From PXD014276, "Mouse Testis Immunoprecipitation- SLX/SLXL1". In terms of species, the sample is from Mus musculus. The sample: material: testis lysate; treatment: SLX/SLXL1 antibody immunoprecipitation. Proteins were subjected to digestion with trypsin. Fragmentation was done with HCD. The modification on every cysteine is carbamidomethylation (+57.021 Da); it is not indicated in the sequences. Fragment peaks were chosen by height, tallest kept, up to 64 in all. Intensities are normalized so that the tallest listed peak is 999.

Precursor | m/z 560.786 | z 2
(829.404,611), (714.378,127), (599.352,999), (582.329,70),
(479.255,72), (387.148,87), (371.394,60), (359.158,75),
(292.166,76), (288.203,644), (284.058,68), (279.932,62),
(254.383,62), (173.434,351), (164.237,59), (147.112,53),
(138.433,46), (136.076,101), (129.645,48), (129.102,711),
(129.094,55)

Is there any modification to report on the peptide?
No, there is none to report.

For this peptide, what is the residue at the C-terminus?
Arginine (R).

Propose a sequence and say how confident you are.
YKDDPVDLR [99%]

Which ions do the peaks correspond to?
288.20 y2+; 599.35 y5+; 714.38 y6+; 829.40 y7+; 479.26 y8++; 292.17 b2+; 582.33 y5-NH3+; 359.16 internal KDD; 136.08 imm(Y)

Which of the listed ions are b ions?
b2.

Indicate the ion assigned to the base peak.
m/z 599.352 is labelled y5+, which refers to the last 5 residues (PVDLR), charge 1+.

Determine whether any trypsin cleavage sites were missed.
The number of missed sites is 1: after K2.

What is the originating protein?
Thyroid hormone receptor-associated protein 3 (Thrap3, Q569Z6), residues 707 to 715.